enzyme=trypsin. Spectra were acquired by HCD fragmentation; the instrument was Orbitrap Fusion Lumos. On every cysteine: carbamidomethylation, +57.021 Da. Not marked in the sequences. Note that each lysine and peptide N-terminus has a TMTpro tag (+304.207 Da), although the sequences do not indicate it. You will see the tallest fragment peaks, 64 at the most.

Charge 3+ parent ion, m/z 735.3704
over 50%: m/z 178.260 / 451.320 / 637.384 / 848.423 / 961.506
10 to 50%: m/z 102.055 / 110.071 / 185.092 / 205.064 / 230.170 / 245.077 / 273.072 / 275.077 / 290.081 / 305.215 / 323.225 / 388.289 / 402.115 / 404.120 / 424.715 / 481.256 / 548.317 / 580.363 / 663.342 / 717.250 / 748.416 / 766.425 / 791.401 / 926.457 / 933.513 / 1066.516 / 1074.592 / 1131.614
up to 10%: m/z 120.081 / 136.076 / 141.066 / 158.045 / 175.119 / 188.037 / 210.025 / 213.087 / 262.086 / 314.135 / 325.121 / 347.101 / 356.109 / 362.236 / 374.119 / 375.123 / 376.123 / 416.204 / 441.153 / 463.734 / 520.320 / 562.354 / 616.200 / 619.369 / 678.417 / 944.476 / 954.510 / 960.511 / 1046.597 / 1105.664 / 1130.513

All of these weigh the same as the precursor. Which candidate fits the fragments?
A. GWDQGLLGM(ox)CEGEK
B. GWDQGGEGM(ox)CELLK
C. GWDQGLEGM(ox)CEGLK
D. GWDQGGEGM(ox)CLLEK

Select A (GWDQGLLGM(ox)CEGEK). b and y ions matched: 15 for A, 6 for B, 7 for C and 7 for D.

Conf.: almost certain, 99%
Assigned peaks:
102.055,immonium E
205.064,int. GM(ox)
262.086,int. CE-CO
290.081,int. CE
305.215,whole tag
347.101,int. CEG
362.236,b1
451.320,y1
463.734,y5^2+
520.320,a2
548.317,b2
562.354,y2-H2O
580.363,y2
619.369,y3-H2O
637.384,y3
663.342,b3
748.416,y4-H2O
766.425,y4
791.401,b4
848.423,b5
926.457,y5
933.513,a6
944.476,b6-NH3
961.506,b6
1046.597,a7
1066.516,y7-CH4SO
1074.592,b7
1130.513,y7
1131.614,b8